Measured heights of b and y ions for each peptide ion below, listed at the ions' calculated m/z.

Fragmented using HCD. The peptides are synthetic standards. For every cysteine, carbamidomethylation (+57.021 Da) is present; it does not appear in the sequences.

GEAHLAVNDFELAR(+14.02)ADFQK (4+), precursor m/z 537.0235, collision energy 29
147.113,10 y1
187.071,8 b2
275.171,4 y2
290.148,4 b6^2
339.682,3 b7^2
389.714,2 y6^2
395.167,6 b4
396.704,2 b8^2
413.556,6 y10^3
422.240,13 y3
425.233,16 y7^2
454.217,8 b9^2
481.775,55 y8^2
508.251,14 b5
546.296,100 y9^2
579.289,59 b6
608.304,3 y5
619.830,66 y10^2
624.308,1 b17^3
653.674,9 y17^3
677.344,59 y11^2
678.357,40 b7
734.365,55 y12^2
783.899,4 y13^2
792.400,7 b8
819.418,4 y14^2
849.458,2 y7
875.960,6 y15^2
907.427,20 b9
962.542,3 y8
1054.495,1 b10

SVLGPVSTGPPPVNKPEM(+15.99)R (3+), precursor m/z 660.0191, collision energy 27
187.108,31 b2
300.192,7 b3
322.154,3 y2
357.213,7 b4
454.266,2 b5
542.284,3 y9^2
548.250,8 y4
590.811,32 y10^2
619.322,38 y11^2
669.845,32 y12^2
713.361,74 y13^2
762.896,13 y14^2
790.388,2 y6
811.422,68 y15^2
839.933,100 y16^2
896.475,71 y17^2
986.509,4 y8
1083.562,6 y9
1180.614,5 y10
1237.636,4 y11

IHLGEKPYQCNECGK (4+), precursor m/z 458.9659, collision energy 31
147.113,20 y1
204.134,44 y2
251.150,100 b2
356.194,8 b9^3
364.165,54 y3
364.234,32 b3
388.227,6 b7^2
421.256,3 b4
469.758,36 b8^2
493.208,24 y4
533.788,20 b9^2
550.298,20 b5
607.250,18 y5
613.803,3 b10^2
670.824,7 b11^2
678.393,8 b6
735.346,2 b12^2
767.281,10 y6

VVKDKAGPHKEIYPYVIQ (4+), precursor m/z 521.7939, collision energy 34
147.076,100 y1
199.144,12 b2
260.160,16 y2
442.266,7 b4
489.277,5 b13^3
521.628,19 b14^3
522.292,11 y4
570.361,2 b5
575.982,10 b15^3
595.338,3 b11^2
609.005,3 b16^3
619.345,2 y5
641.398,3 b6
651.880,8 b12^2
662.367,1 y17^3
693.874,2 y11^2
698.420,2 b7
733.412,26 b13^2
781.938,8 b14^2
863.470,26 b15^2
913.004,12 b16^2
932.531,3 b9
1302.753,2 b12
1465.816,4 b13

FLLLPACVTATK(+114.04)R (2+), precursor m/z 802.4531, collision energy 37
175.119,9 y1
261.160,64 b2
374.244,17 b3
417.257,1 y2
518.305,2 y3
559.293,6 y9^2
589.342,4 y4
690.389,14 y5
789.458,8 y6
949.488,10 y7
1020.526,10 y8
1117.578,100 y9
1230.662,10 y10
1343.746,4 y11